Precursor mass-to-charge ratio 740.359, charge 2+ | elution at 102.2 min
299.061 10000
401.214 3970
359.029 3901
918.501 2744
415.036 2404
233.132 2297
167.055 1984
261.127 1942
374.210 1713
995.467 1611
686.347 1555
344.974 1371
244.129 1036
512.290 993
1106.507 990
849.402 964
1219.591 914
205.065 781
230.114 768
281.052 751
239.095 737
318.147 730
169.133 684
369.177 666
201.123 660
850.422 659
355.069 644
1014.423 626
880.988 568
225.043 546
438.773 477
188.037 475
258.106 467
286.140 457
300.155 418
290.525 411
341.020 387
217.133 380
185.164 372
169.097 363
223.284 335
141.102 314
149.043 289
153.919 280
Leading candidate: M[Oxidation]LLEQYGLDPER - probable, 90%
Molecular formula: C64H102N16O22S; Explained intensity: 27%
Peak identities: y3 401.214 | y6 686.347 | y7 849.402 | y9 1106.507 | y10 1219.591 | b2 261.127 | b3 374.210 | a2 233.132 | GLD internal 286.140

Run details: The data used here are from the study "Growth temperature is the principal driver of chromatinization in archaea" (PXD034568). The study asks what drives the large variation in nucleoid-associated protein (NAP) abundance across archaea, combining phylogenomics with quantitative proteomics. This deposit holds whole-cell extract proteomes of Methanomassiliicoccus luminyensis, used to measure relative NAP investment as a fraction of total protein. The sample: organism: Methanomassiliicoccus luminyensis; strain: DSM 25720; material: cells; extract: whole cell extract; time: 10 days growth. Protein digestion was performed with trypsin. Data were collected with HCD fragmentation on Q Exactive.